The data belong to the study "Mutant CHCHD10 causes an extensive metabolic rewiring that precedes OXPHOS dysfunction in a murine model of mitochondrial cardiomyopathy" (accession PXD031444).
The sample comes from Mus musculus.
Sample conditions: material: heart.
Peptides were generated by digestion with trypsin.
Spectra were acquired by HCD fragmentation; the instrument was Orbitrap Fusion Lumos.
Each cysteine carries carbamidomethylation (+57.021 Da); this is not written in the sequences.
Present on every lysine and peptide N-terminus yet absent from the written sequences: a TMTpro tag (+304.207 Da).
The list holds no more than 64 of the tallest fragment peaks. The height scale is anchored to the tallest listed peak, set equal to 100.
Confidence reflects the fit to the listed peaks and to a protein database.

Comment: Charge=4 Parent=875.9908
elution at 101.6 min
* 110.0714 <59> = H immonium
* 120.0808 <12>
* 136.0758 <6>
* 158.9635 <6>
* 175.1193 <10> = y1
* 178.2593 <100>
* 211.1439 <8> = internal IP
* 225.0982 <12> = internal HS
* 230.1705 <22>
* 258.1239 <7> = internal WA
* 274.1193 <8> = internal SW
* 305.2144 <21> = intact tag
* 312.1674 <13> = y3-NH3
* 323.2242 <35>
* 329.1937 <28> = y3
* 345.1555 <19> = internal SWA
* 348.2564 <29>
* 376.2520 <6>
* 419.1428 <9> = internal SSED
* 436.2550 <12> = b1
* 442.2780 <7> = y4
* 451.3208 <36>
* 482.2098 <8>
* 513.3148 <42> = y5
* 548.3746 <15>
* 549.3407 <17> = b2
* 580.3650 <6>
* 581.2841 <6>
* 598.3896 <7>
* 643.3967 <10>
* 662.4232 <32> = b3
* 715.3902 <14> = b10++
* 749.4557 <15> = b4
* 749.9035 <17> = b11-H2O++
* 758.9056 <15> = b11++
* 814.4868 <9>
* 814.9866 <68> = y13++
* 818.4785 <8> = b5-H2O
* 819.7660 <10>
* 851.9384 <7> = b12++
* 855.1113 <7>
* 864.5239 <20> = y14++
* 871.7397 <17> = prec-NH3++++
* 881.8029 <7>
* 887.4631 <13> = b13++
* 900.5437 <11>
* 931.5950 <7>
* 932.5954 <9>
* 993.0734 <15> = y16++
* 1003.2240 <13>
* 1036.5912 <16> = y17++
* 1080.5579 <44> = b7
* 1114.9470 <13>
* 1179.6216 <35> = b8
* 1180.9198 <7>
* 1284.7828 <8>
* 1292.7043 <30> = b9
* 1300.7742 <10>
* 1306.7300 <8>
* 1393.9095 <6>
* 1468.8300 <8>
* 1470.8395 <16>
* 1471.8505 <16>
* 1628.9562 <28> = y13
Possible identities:
#1 MLISSEDVLHSWAVPSLGLKTDAIPGR - 99%
Modifications: only the fixed ones; Chemical formula: C145[13C]14H260N36[15N]4O45S; Theoretical neutral mass: 3499.9358 Da; Intensity explained: 59%; Precursor neutral mass: 3499.934 Da; Order not fixed by the main ion series: S5-D7, P15-D22, P25-G26